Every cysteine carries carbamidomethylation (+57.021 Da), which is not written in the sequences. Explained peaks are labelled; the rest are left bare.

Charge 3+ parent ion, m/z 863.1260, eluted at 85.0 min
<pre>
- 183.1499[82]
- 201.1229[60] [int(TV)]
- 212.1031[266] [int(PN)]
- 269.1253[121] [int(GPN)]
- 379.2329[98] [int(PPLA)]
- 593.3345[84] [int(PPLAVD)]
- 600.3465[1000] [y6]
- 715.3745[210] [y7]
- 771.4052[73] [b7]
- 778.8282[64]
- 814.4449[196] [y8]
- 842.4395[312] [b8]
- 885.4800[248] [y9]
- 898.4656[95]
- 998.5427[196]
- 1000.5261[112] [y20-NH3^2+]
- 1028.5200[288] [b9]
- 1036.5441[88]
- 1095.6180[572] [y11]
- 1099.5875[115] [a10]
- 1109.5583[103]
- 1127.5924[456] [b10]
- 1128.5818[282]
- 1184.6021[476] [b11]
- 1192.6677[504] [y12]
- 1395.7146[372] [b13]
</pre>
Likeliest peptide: GEDRLTVAWVGPNPPLAVDPTGAVR (probable)
Mods: none
Chemical formula: C115H183N33O35
Error: +0.3 ppm
Matched intensity: 86%
Precursor neutral mass: 2586.356 Da

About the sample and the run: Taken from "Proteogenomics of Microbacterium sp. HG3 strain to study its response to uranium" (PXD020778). Sample: Microbacterium sp. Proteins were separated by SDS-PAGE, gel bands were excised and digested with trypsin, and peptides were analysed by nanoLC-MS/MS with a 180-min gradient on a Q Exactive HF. Sample conditions: strain: HG3. For digestion, trypsin was used. The data come from Q Exactive HF.